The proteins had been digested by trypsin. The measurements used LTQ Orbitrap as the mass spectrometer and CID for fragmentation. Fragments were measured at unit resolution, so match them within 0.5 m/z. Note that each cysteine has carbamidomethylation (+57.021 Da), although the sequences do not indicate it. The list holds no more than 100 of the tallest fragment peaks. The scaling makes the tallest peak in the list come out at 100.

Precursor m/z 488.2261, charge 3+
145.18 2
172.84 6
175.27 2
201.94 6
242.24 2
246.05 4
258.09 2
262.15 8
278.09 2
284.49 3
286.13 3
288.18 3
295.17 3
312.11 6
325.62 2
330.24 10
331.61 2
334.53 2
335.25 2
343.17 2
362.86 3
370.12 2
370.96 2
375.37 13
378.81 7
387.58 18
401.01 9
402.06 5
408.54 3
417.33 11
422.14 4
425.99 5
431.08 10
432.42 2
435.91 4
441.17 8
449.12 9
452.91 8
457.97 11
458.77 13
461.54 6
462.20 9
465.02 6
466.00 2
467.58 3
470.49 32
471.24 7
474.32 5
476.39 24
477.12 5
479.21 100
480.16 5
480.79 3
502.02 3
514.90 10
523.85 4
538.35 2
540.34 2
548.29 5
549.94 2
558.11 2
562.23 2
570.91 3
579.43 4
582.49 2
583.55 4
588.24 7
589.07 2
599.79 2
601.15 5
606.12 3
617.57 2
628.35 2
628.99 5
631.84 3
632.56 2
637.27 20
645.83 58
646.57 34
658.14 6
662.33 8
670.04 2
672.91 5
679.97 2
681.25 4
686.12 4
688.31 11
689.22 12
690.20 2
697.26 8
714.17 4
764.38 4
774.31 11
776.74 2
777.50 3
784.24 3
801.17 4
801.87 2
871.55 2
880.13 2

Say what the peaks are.
175.27 -> y1 +R, 417.33 -> y3 +EI, 548.29 -> y4 +M, 662.33 -> y5 +N, 777.50 -> y6 +D, 645.83 -> y10^2, 431.08 -> y10^3, 401.01 -> b7^2, 514.90 -> b9-18^2

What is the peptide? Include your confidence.
TADRNQDNMEIR (prob. 99%)

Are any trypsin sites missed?
Yes: after R4 (1 in all).

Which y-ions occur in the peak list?
y1, y3, y4, y5, y6 and y10.

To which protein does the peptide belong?
Putative aminopeptidase FrvX (C8U37_10184, A0A2T5IQZ8), residues 130 to 141.

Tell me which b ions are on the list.
b7.